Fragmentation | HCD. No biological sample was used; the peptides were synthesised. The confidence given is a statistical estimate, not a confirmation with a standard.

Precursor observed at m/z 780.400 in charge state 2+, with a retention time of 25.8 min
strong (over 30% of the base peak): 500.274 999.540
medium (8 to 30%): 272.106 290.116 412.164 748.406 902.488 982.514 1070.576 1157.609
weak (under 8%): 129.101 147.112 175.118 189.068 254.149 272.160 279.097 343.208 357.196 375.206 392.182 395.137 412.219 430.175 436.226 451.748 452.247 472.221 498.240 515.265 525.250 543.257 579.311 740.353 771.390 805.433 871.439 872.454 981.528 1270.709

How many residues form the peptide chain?
Length: 14 residues.

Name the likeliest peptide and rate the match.
MGTLSAPPC(+57.02)TQRIK (probable)

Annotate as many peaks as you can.
999.540 [y8]; 500.274 [y8(2+)]; 1157.609 [y10]; 1070.576 [y9]; 290.116 [b3]; 902.488 [y7]; 272.106 [b3-H2O]; 982.514 [y8-NH3]; 543.257 [b6-H2O]; 129.101 [y1-H2O]; 254.149 [internal GTL-H2O]; 452.247 [y7(2+) M+1]; 451.748 [y7(2+)]; 579.311 [y10(2+)]; 805.433 [y6]; 147.112 [y1]; 189.068 [b2]; 740.353 [internal PPC(+57.02)TQR]; 472.221 [b5-H2O]; 981.528 [y8-H2O]; 272.160 [internal GTL]

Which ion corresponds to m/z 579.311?
The peak at m/z 579.311 comes from y10(2+), that is, the last 10 residues (SAPPCTQRIK), charge 2+.

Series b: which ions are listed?
b2 and b3.

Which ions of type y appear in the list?
y1, y6, y7, y8, y9 and y10.